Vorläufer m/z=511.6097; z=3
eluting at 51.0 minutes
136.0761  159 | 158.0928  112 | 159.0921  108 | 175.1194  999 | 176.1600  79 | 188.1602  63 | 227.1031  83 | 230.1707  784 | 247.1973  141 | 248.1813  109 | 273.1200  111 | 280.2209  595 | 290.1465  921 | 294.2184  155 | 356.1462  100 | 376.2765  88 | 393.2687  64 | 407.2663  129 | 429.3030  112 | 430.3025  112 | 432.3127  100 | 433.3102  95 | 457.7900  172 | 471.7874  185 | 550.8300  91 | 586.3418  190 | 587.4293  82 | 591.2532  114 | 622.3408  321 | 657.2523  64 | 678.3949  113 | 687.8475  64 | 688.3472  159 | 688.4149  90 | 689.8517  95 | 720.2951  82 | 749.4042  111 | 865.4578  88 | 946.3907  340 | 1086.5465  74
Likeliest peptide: [TMT6plex]-K[TMT6plex]PEEWDDR
ID confidence: 99%
Could also be: nothing close
Mods: a TMT 6/10/11-plex tag on the N-terminus and a TMT 6/10/11-plex tag on K1
Calculated monoisotopic mass: 1531.8037 Da
Precursor error: +2.4 ppm
Matched intensity: 61%
Backbone bonds with an ion: 5 of 7
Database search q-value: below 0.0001
Organism: Mus musculus
Observed mass: 1531.807 Da
Stretches of unproven order: P2-E3, W5-D6
Peaks accounted for: y1-NH3 (158.0928), Imm-W (159.0921), y1 (175.1194), int PE (227.1031), intact tag (230.1707), y2-NH3 (273.1200), y2 (290.1465), b1++ (294.2184), int PEE (356.1462), b3++ (407.2663), b4++ (471.7874), b1 (587.4293), y4 (591.2532), b6++ (622.3408), int PEEWD (657.2523), y5 (720.2951), y7 (946.3907)

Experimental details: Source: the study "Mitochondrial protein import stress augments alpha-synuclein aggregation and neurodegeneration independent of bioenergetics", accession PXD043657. Source organism: Mus musculus. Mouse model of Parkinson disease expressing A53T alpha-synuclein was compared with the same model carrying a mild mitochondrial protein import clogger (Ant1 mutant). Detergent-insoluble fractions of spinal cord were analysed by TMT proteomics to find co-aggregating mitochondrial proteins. Experimental condition: material: spinal cord, Triton X-100 insoluble fraction; extract: 0.5% Triton X-100 insoluble fraction. Digest: trypsin. Recorded on Orbitrap Fusion Lumos.